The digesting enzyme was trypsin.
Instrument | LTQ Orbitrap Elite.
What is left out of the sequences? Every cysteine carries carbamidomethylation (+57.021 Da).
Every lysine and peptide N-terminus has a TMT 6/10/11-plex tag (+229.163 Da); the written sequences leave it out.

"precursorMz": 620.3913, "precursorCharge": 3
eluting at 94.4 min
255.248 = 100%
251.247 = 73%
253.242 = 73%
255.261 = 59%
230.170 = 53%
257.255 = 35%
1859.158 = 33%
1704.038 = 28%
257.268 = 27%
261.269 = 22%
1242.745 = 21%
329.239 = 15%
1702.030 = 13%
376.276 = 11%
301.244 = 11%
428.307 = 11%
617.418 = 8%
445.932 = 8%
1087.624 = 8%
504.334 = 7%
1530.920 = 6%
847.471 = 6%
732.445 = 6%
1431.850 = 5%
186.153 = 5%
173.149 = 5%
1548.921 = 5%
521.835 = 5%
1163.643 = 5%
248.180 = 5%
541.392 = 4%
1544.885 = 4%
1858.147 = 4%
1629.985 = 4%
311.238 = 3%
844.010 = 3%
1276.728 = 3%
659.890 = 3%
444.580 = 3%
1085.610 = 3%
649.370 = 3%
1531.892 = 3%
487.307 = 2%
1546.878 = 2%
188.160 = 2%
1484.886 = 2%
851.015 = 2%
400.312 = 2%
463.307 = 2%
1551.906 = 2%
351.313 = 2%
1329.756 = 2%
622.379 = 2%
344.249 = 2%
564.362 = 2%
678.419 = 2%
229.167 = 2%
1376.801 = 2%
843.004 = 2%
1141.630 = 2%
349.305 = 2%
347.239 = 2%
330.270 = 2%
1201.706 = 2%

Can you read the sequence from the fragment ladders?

The precursor at m/z 620.3913 with charge 3+ has a neutral mass of 1858.152 Da.

y ladder, starting at 19.018 for water plus a proton, read from the C-terminus:
y1 376.276: +357.258 = K(+229.16)
y2 504.334: +128.058 = Q
y3 617.418: +113.084 = L/I
y4 732.445: +115.027 = D
y5 847.471: +115.026 = D
y ion 1431.850: +584.379 = an unassigned stretch
y ion 1530.920: +99.070 = V
The gap from the last y ion to the whole peptide (MH+) is 328.24, which corresponds to V with the terminal +229.16

From the N-terminus, the b series, with one proton (1.007) as its origin:
b1 329.239: +328.232 = V with the terminal +229.16
b2 428.307: +99.068 = V
b3 541.392: +113.085 = L/I
b ion 1242.745: +701.353 = an unassigned stretch
What is left from the last b ion to MH+ less water: 598.40 = an unassigned stretch

The complement of y 847.471 lies 471.30 from b 541.392: a gap that may be K(+229.16) + N (this step gives no order)

Combined: VVL(471.30 Da)DDLQK. These steps give only the mass of each gap. Leu and Ile weigh the same, so both are written L.

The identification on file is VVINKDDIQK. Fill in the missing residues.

471.30 = NK[+229.1629] (calculated 471.301)
Total: 1858.150 Da calculated, 1858.152 Da from the precursor.

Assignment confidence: 99%
Fragment matches: 230.170 = intact tag, 1859.158 = prec, 1242.745 = b7, 329.239 = b1, 376.276 = y1, 301.244 = a1, 428.307 = b2, 617.418 = y3, 504.334 = y2, 1530.920 = y9, 847.471 = y5, 732.445 = y4, 1431.850 = y8, 541.392 = b3, 659.890 = y7++, 487.307 = y2-NH3, 400.312 = a2, 564.362 = b6++, 678.419 = b8++